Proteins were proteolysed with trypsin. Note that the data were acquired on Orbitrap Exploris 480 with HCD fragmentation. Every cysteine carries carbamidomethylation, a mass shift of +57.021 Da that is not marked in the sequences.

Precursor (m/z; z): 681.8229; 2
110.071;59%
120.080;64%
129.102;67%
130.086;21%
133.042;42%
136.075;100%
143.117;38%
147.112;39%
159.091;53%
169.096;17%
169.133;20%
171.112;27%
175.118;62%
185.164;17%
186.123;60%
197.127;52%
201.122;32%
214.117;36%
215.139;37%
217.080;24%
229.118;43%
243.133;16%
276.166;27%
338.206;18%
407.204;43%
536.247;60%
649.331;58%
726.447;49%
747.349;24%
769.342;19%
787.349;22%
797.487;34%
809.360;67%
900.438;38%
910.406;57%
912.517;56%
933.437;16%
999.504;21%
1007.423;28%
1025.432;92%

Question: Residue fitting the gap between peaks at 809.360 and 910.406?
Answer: Observed difference: 101.046. Matching residue: threonine (T). Residue mass: 101.048.

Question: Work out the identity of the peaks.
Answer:
1025.432	y8
809.360	y6
175.118	y1
536.247	y4
649.331	y5
910.406	y7
197.127	a2
407.204	y3
133.042	C(cam) immonium
1007.423	y8-H2O
276.166	y2
338.206	b3

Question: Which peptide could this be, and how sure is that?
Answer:
1. (pyro)-QIIDTCLEMTR (confidence 99%)
Probable second peptide in the scan: DRVEDATLVLSVGDEVEAK (3+, m/z 682.35): y1 147.112, y7 747.349, b7 787.349, b8 900.438, b9 999.504